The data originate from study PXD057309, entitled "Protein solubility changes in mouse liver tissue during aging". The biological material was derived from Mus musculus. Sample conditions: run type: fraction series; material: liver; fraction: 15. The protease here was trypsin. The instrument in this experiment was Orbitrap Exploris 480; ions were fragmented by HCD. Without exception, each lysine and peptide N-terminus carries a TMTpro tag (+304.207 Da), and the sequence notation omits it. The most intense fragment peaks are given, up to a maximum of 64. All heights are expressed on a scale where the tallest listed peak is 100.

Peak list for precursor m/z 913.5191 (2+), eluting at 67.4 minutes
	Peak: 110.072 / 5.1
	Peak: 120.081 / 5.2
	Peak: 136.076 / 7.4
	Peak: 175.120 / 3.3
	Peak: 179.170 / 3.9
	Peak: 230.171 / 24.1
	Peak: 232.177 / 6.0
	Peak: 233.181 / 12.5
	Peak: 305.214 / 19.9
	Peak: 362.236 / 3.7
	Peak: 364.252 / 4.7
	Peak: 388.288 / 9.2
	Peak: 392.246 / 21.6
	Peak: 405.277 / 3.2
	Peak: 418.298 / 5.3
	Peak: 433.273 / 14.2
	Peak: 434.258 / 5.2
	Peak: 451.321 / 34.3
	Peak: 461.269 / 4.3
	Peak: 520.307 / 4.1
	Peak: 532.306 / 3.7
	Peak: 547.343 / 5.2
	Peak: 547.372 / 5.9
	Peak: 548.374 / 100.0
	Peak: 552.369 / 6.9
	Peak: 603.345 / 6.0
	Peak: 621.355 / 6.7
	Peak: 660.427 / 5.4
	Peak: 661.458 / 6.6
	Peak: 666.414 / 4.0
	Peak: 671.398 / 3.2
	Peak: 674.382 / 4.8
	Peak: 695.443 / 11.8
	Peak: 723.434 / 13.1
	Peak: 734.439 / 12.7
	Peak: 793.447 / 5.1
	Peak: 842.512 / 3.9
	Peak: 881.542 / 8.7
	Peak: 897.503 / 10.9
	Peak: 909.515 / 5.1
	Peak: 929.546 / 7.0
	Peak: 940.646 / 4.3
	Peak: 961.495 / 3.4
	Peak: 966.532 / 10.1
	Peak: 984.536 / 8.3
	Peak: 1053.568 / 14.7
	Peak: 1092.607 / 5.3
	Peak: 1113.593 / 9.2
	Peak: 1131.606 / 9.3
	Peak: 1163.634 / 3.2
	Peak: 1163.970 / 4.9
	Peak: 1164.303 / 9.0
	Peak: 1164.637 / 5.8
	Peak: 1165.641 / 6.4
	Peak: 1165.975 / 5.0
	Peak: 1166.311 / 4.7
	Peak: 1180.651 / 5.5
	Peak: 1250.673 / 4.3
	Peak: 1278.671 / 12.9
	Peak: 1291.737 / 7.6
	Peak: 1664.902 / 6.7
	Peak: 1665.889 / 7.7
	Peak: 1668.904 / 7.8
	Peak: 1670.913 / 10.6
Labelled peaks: 451.321 y1 | 548.374 y2 | 695.443 y3 | 842.512 y4 | 929.546 y5 | 1092.607 y6 | 603.345 y7++ | 433.273 b1 | 520.307 b2 | 621.355 b3 | 734.439 b4 | 897.503 b5 | 984.536 b6 | 1131.606 b7 | 1278.671 b8 | 966.532 b6-H2O | 1113.593 b7-H2O | 405.277 a1 | 1250.673 a8 | 120.081 immonium F | 136.076 immonium Y | 305.214 whole tag
Suggested sequence: QSTLYSFFPK 0.90
Modifications: only the fixed ones; Precursor mass error: -1.9 ppm; Backbone bonds with an ion: 9 of 9; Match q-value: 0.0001; Measured neutral mass: 1825.024 Da